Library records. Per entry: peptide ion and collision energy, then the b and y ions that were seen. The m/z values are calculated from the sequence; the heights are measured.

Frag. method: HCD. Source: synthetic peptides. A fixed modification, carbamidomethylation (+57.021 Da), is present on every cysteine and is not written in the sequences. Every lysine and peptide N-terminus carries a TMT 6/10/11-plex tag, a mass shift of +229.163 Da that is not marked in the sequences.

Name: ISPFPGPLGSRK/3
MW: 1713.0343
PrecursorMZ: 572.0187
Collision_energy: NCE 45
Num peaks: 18
343.2543 56 b1
376.2757 52 y1
430.2863 100 b2
472.2979 8 y7^2
520.8243 55 y8^2
527.3391 6 b3
594.3585 7 y9^2
642.8849 11 y10^2
674.4075 47 b4
676.4304 8 y4
686.4009 16 y11^2
771.4603 6 b5
828.4817 29 b6
886.5671 15 y6
943.5886 23 y7
1040.6414 61 y8
1187.7098 7 y9
1284.7626 6 y10

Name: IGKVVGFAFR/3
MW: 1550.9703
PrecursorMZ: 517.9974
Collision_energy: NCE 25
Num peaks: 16
175.1190 100 y1
322.1874 4 y2
343.2543 24 b1
379.2704 24 b3^2
400.2757 3 b2
428.8047 37 b4^2
478.3389 47 b5^2
506.8496 22 b6^2
576.8582 5 y8^2
580.3838 34 b7^2
597.3143 15 y5
605.3689 39 y9^2
615.9023 86 b8^2
689.4366 67 b9^2
696.3828 11 y6
795.4512 5 y7

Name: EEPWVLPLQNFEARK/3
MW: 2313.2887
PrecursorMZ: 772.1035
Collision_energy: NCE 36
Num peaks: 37
266.6920 1 y2^2
302.2106 23 y3^2
359.2128 45 b1
366.7319 2 y4^2
376.2757 21 y1
440.2661 5 y5^2
488.2554 95 b2
497.2876 5 y6^2
532.3768 2 y2
561.3169 6 y7^2
585.3082 15 b3
603.4139 9 y3
617.8589 2 y8^2
666.3853 73 y9^2
722.9273 37 y10^2
732.4565 5 y4
771.3875 46 b4
865.5012 10 y12^2
870.4559 72 b5
879.5250 7 y5
914.0276 70 y13^2
970.0174 12 b14^2
978.5489 14 y14^2
983.5400 59 b6
993.5679 12 y6
1080.5928 49 b7
1121.6265 13 y7
1193.6768 5 b8
1234.7106 9 y8
1321.7354 2 b9
1331.7633 100 y9
1435.7783 1 b10
1444.8474 24 y10
1543.9158 8 y11
1711.8893 1 b12
1729.9951 2 y12
1827.0479 1 y13

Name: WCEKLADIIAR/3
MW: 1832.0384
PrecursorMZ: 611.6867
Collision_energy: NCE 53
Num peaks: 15
175.1190 100 y1
246.1561 21 y2
359.2401 12 y3
416.2495 23 b1
472.3242 68 y4
531.7939 22 b4^2
576.2802 13 b2
587.3511 6 y5
588.3360 10 b5^2
623.8546 5 b6^2
658.3882 8 y6
681.3680 29 b7^2
705.3228 15 b3
771.4723 6 y7
1062.5807 2 b4

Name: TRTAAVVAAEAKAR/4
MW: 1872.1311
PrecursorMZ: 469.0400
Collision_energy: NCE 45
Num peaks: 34
175.1190 100 y1
244.1631 25 b2^2
246.1561 14 y2
294.6870 8 b3^2
330.2055 14 b4^2
331.2179 15 b1
337.7292 36 y4^2
365.7241 56 b5^2
402.2505 17 y5^2
415.2583 82 b6^2
437.7690 25 y6^2
464.7925 86 b7^2
473.2876 71 y7^2
487.3190 5 b2
500.3111 80 b8^2
522.8218 48 y8^2
535.8296 31 b9^2
543.3347 16 b12^3
567.0137 7 b13^3
572.3560 34 y9^2
600.3509 25 b10^2
607.8746 11 y10^2
635.8694 6 b11^2
643.3931 31 y11^2
659.4038 8 b4
674.4510 10 y4
693.9169 6 y12^2
730.4409 29 b5
803.4937 9 y5
814.4984 6 b12^2
829.5093 33 b6
874.5308 12 y6
945.5679 16 y7
1044.6364 9 y8

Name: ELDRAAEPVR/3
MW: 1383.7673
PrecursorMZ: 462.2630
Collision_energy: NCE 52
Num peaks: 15
175.1190 100 y1
186.1237 3 y3^2
274.1874 8 y2
359.2128 58 b1
371.2401 46 y3
372.2161 27 b4^2
399.7327 5 y7^2
407.7346 9 b5^2
443.2532 7 b6^2
472.2969 17 b2
500.2827 4 y4
507.7745 4 b7^2
571.3198 8 y5
587.3238 29 b3
642.3569 8 y6

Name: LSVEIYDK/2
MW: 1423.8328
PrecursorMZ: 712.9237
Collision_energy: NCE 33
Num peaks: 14
343.2543 45 b1
376.2757 100 y1
430.2863 27 b2
491.3027 16 y2
529.3547 19 b3
654.3660 28 y3
658.3973 43 b4
767.4501 22 y4
771.4814 24 b5
896.4927 19 y5
934.5447 7 b6
995.5611 7 y6
1049.5717 33 b7
1082.5931 29 y7

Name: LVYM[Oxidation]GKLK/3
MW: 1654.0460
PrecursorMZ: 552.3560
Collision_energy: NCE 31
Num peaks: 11
343.2543 88 b1
376.2757 55 y1
442.3227 69 b2
452.3232 29 y4^2
489.3598 24 y2
525.8409 21 y5^2
583.8540 25 b6^2
605.3860 21 b3
607.3726 60 y6^2
640.3961 24 b7^2
656.9068 100 y7^2

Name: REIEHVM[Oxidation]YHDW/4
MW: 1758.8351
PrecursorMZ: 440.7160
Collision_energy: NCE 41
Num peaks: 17
193.6393 4 b1^2
205.0972 7 y1
258.1606 15 b2^2
298.8380 4 b5^3
314.7026 7 b3^2
320.1241 3 y2
379.2239 64 b4^2
386.2713 5 b1
447.7534 100 b5^2
457.1830 5 y3
497.2876 27 b6^2
515.3139 5 b2
570.8053 6 b7^2
628.3979 4 b3
757.4406 30 b4
894.4995 12 b5
993.5679 1 b6

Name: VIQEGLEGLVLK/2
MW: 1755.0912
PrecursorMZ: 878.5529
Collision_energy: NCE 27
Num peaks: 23
329.2386 100 b1
376.2757 91 y1
442.3227 73 b2
489.3598 67 y2
570.3813 38 b3
588.4282 35 y3
699.4238 52 b4
701.5123 8 y4
714.4372 3 y11^2
756.4453 11 b5
758.5338 51 y5
869.5294 71 b6
887.5764 26 y6
998.5720 29 b7
1000.6604 6 y7
1055.5934 8 b8
1057.6819 28 y8
1168.6775 15 b9
1186.7245 13 y9
1267.7460 19 b10
1314.7831 14 y10
1380.8300 13 b11
1427.8671 17 y11